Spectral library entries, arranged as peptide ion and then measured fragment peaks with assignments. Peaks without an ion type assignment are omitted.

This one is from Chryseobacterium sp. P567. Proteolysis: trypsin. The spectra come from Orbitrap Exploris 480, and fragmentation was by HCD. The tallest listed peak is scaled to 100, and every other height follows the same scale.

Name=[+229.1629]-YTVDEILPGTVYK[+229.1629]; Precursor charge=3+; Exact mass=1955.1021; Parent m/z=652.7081
#Peak m/z	INTENSITY %	ion
136.076	2.5	immonium Y
155.081	14.7	internal-PG
159.077	1.0	internal-GT
173.128	4.1	internal-TV-CO
183.113	1.8	internal-TV-H2O
201.123	1.5	internal-TV
230.170	13.4	intact tag
238.118	16.2	internal-PGT-H2O
245.076	3.8	internal-DE
256.129	14.3	internal-PGT
355.197	4.5	internal-PGTV
365.239	1.6	a1
376.276	28.7	y1
389.737	2.6	y5-H2O²⁺
393.233	5.9	b1
438.263	8.5	y6-H2O²⁺
447.268	11.3	y6²⁺
494.281	7.4	b2
539.339	72.9	y2
565.355	1.6	a3
575.339	1.1	b3-H2O
593.349	9.8	b3
638.407	18.3	y3
708.376	36.4	b4
721.445	1.5	y4-H2O
739.455	8.6	y4
778.466	3.4	y5-H2O
796.475	19.1	y5
809.422	12.8	a5
837.417	100.0	b5
875.517	7.4	y6-H2O
893.527	41.8	y6
922.506	10.1	a6
932.489	1.0	b6-H2O
950.501	47.7	b6
1035.588	2.7	a7
1063.586	18.5	b7
Probability: 0.99

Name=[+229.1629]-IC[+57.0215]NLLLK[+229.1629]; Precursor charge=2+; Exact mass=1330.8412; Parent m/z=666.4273
#Peak m/z	INTENSITY %	ion
230.170	100.0	intact tag
275.080	4.1	internal-C[+57.0215]N
315.259	31.5	a1
343.254	36.8	b1
376.275	59.6	y1
388.165	8.0	internal-C[+57.0215]NL
475.289	5.0	a2
489.359	31.3	y2
501.247	3.5	internal-C[+57.0215]NLL
503.285	13.5	b2
589.331	6.5	a3
602.443	26.9	y3
617.327	23.4	b3
657.422	4.4	parent-H2O²⁺
657.914	18.0	parent-NH3²⁺
702.416	15.1	a4
715.527	11.5	y4
730.410	35.2	b4
815.498	3.9	a5
829.569	12.6	y5
843.494	41.0	b5
956.578	24.0	b6
972.574	4.3	y6-NH3
989.600	38.2	y6
Probability: 0.99

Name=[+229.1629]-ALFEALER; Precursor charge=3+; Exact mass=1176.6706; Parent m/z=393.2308
#Peak m/z	INTENSITY %	ion
112.087	1.7	immonium R-NH3
120.081	100.0	immonium F
157.133	6.9	internal-AL-CO
158.092	4.3	y1-NH3
173.092	1.3	internal-EA-CO
175.119	31.1	y1
183.076	1.2	internal-EA-H2O
185.128	4.3	internal-AL
201.087	1.8	internal-EA
209.126	2.5	y3²⁺
215.139	2.4	internal-LE-CO
230.170	12.4	intact tag
243.134	3.8	internal-LE
249.123	1.5	internal-FE-CO
273.212	7.7	a1
277.118	2.1	internal-FE
286.151	2.5	y2-H2O
287.135	7.2	y2-NH3
301.207	44.8	b1
304.161	21.0	y2
386.296	16.2	a2
400.218	3.4	y3-NH3
414.291	86.1	b2
417.245	28.0	y3
471.255	1.6	y4-NH3
488.282	43.8	y4
533.364	9.9	a3
561.359	37.9	b3
599.314	15.5	y5-H2O
617.325	16.7	y5
662.407	4.2	a4
690.402	19.6	b4
761.439	2.8	b5
Probability: 0.99

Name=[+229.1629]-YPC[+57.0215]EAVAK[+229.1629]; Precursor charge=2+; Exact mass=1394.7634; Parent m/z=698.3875
#Peak m/z	INTENSITY %	ion
136.075	1.5	immonium Y
230.096	3.6	internal-PC[+57.0215]-CO
230.170	100.0	intact tag
258.090	9.2	internal-PC[+57.0215]
290.080	1.4	internal-C[+57.0215]E
361.117	2.8	internal-C[+57.0215]EA
365.239	40.5	a1
376.276	24.1	y1
387.133	9.1	internal-PC[+57.0215]E
393.233	69.8	b1
447.313	32.1	y2
458.171	12.9	internal-PC[+57.0215]EA
490.286	2.2	b2
502.276	7.9	y7²⁺
546.381	16.1	y3
557.239	5.4	internal-PC[+57.0215]EAV
617.418	20.3	y4
622.321	1.4	a3
628.277	2.6	internal-PC[+57.0215]EAVA
650.317	2.7	b3
689.384	2.6	parent-H2O²⁺
728.453	2.2	y5-H2O
746.460	11.7	y5
751.363	3.9	a4
779.358	10.2	b4
822.397	1.8	a5
850.394	10.3	b5
906.491	8.8	y6
921.470	2.4	a6
949.463	10.3	b6
985.531	2.2	y7-H2O
1003.543	95.3	y7
1020.500	7.0	b7
Probability: 0.99

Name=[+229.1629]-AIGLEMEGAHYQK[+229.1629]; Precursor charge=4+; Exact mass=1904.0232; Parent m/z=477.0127
#Peak m/z	INTENSITY %	ion
110.071	38.0	immonium H
136.076	3.7	immonium Y
209.103	3.5	internal-AH
230.170	17.1	intact tag
233.095	5.5	internal-EM-CO
243.080	2.7	internal-EM-H2O
261.090	3.6	internal-EM
266.125	8.6	internal-GAH
273.134	4.8	internal-HY-CO
273.212	7.1	a1
301.129	6.3	internal-HY
301.207	17.6	b1
318.112	3.8	internal-MEG
376.276	29.7	y1
386.296	5.3	a2
395.168	4.2	internal-EGAH
402.732	29.9	y4²⁺
414.291	16.6	b2
429.188	2.3	internal-HYQ
438.250	2.7	y5²⁺
443.318	2.7	a3
466.761	22.8	y6²⁺
471.313	100.0	b3
487.307	6.4	y2-NH3
504.334	36.8	y2
522.277	17.0	y7-H2O²⁺
531.282	16.6	y7²⁺
556.402	15.6	a4
584.397	39.8	b4
596.802	19.7	y8²⁺
652.318	9.1	y9-H2O²⁺
661.327	5.9	y9²⁺
667.397	49.3	y3
685.448	5.0	a5
713.439	27.6	b5
804.455	8.8	y4
Probability: 0.99